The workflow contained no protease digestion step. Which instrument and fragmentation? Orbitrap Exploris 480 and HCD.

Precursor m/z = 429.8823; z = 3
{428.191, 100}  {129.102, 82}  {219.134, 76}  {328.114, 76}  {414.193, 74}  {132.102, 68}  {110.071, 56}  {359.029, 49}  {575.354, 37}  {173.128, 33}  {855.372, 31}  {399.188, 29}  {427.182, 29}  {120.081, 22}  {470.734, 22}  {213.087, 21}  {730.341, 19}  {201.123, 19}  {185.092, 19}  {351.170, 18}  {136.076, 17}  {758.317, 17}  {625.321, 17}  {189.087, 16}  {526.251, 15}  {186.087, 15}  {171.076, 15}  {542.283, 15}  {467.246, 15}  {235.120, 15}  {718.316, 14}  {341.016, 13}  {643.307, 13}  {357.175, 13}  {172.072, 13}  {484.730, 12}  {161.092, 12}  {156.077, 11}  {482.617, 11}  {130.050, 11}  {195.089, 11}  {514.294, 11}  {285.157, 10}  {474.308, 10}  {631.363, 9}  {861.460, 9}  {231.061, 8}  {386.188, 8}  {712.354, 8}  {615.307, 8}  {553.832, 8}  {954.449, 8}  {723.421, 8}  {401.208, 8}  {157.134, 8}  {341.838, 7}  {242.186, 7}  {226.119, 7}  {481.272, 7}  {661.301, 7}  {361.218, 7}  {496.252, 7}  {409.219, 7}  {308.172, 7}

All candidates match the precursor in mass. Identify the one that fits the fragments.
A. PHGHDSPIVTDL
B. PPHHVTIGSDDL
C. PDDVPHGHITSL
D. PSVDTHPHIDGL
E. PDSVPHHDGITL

The answer is C, PDDVPHGHITSL. Ion matches (b and y): 3 for A, 2 for B, 11 for C, 3 for D and 3 for E.

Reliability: secure, 99%
Assigned peaks: b8++ = 428.191, y2 = 219.134, b3 = 328.114, y1 = 132.102, immonium H = 110.071, b8 = 855.372, a4 = 399.188, b4 = 427.182, b2 = 213.087, y2-H2O = 201.123, a2 = 185.092, int. TS = 189.087, b10-H2O++ = 526.251, int. TS-H2O = 171.076, int. PHGHI = 542.283, int. PH = 235.120, b7 = 718.316, b9++ = 484.730, int. TS-CO = 161.092, int. HG = 195.089, y8 = 861.460, int. DD = 231.061, b6 = 661.301, int. GHIT = 409.219, int. GHI = 308.172